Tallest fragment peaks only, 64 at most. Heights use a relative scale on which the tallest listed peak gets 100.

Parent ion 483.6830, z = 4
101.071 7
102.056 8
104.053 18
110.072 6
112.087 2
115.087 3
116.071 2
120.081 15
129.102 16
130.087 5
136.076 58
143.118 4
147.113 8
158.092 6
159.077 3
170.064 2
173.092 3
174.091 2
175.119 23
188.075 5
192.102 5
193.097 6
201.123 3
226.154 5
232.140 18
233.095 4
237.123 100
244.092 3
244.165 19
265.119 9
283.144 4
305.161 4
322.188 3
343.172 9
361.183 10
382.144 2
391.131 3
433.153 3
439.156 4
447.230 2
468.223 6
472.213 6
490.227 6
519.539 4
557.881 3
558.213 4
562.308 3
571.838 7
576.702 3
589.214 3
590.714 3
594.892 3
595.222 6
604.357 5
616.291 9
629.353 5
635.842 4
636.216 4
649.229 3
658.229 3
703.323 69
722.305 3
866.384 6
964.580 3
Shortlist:
#1 MEDAGIYYC(cam)ETAEEGR plus a calcium ion in place of two protons (+37.947 Da), site not determined - uncertain, 40%
Peak identities: 102.06 [imm. E], 104.05 [imm. M], 112.09 [imm. R-NH3], 136.08 [imm. Y], 158.09 [y1-NH3], 175.12 [y1], 232.14 [y2], 233.10 [a2], 244.09 [internal DAG], 343.17 [y3-H2O], 361.18 [y3], 472.21 [y4-H2O], 490.23 [y4], 576.70 [y9++], 649.23 [y10-H2O++], 658.23 [y10++]

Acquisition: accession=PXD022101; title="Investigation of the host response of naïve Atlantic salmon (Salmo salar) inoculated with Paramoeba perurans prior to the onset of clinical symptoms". The biological source of the sample is Salmo salar. Recorded for this sample: material: blood serum. Proteolysis was carried out with trypsin. Acquisition: HCD on Q Exactive.